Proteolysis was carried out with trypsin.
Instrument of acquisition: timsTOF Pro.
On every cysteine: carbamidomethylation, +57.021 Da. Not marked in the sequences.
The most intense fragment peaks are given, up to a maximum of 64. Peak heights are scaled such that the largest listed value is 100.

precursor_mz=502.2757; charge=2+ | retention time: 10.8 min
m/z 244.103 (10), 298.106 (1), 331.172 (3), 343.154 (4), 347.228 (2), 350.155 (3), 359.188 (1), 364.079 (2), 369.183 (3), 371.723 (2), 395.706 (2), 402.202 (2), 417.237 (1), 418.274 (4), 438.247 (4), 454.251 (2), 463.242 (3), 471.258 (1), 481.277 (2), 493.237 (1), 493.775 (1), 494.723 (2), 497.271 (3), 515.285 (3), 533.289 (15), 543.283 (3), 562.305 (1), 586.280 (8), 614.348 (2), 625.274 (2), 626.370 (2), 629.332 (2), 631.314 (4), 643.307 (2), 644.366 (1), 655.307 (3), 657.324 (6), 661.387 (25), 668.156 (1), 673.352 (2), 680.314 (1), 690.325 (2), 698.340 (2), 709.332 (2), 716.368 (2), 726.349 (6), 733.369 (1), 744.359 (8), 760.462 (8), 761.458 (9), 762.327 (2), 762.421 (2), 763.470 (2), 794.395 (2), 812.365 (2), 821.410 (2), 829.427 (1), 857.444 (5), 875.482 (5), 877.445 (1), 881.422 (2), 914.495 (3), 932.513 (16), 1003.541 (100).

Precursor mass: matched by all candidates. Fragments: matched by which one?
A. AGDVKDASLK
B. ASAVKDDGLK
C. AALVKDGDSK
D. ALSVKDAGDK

A

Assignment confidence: near certain, 99%
Fragment assignments: y3 (347.228); y4 (418.274); y5 (533.289); y6 (661.387); y7 (760.462); y8 (875.482); y8(2+) (438.247); y9 (932.513); b5 (471.258); b6 (586.280); b7 (657.324); b8 (744.359); b9 (857.444); y5-H2O (515.285); y6-NH3 (644.366); y7-H2O(2+) (371.723); y9-H2O (914.495); b8-H2O (726.349); a7 (629.332); precursor (1003.541); internal KDAS (402.202)